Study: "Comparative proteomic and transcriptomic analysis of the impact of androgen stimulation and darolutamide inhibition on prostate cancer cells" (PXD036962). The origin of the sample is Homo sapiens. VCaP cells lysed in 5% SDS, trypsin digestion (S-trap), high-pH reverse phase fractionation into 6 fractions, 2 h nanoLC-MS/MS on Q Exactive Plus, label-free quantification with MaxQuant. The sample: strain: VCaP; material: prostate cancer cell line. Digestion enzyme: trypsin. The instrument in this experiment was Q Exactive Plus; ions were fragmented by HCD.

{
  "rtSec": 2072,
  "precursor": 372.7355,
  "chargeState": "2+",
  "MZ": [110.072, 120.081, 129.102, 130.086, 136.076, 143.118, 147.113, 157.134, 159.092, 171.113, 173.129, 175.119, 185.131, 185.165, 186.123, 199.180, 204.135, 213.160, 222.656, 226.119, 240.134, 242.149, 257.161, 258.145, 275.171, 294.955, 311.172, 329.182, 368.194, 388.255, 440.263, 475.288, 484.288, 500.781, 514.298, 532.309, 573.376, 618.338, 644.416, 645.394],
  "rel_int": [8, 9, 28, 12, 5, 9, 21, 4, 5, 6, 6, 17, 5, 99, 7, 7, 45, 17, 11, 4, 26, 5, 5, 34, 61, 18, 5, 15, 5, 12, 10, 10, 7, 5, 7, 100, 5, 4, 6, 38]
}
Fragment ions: {"y1": 147.113, "y2": 204.135, "y3": 275.171, "y4": 388.255, "y5": 475.288, "y6": 532.309, "y7": 645.394, "b2": 213.160, "y1-H2O": 129.102, "y1-NH3": 130.086, "y2-H2O": 186.123, "y3-H2O": 257.161, "y3-NH3": 258.145, "y6-H2O": 514.298, "a2": 185.165, "internal LG-CO": 143.118, "internal IA-CO": 157.134, "internal LG": 171.113, "internal IA": 185.131, "internal IAG": 242.149, "internal GSIA": 329.182}
Best hit: VLGSIAGK, 0.99
Formula: C33H61N9O10 | Intensity explained: 77% | Bond coverage: 7 of 7 | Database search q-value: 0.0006 | Taxon: Homo sapiens